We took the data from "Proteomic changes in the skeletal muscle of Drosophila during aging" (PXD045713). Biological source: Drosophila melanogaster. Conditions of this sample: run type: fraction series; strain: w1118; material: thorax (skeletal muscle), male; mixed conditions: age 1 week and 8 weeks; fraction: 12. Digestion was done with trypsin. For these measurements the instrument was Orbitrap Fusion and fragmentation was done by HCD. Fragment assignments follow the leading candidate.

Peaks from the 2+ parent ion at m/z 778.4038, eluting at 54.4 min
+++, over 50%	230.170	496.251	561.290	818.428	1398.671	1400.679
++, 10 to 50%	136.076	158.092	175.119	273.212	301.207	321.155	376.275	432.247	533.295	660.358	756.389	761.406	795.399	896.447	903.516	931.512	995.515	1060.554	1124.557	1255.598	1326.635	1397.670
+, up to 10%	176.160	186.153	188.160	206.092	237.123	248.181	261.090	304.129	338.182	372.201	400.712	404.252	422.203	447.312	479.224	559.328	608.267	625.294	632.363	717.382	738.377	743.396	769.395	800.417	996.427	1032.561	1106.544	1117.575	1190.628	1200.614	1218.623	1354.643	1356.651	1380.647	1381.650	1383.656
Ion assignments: 136.076 (Y immonium); 158.092 (y1-NH3); 175.119 (y1); 230.170 (whole tag); 261.090 (internal ME); 273.212 (a1); 301.207 (b1); 321.155 (y2-NH3); 338.182 (y2); 404.252 (a2); 422.203 (y3-NH3); 432.247 (b2); 479.224 (y4-NH3); 496.251 (y4); 533.295 (a3); 561.290 (b3); 608.267 (y5-NH3); 625.294 (y5); 632.363 (a4); 660.358 (b4); 738.377 (y6); 743.396 (b5-H2O); 761.406 (b5); 769.395 (parent-H2O(2+)); 795.399 (y7); 800.417 (b6-H2O); 818.428 (b6); 896.447 (y8); 903.516 (a7); 931.512 (b7); 995.515 (y9); 1032.561 (a8); 1060.554 (b8); 1106.544 (y10-H2O); 1117.575 (b9); 1124.557 (y10); 1190.628 (a10); 1200.614 (b10-H2O); 1218.623 (b10); 1255.598 (y11)
Ranking:
1) [+229.1629]-AMEVTGIEGTYR (99%)
Modified residues: a TMT 6/10/11-plex tag on the N-terminus; Share of listed intensity explained: 73%; Bond coverage: 11 of 11; Measured neutral mass: 1554.793 Da; Residues the ladder does not order: none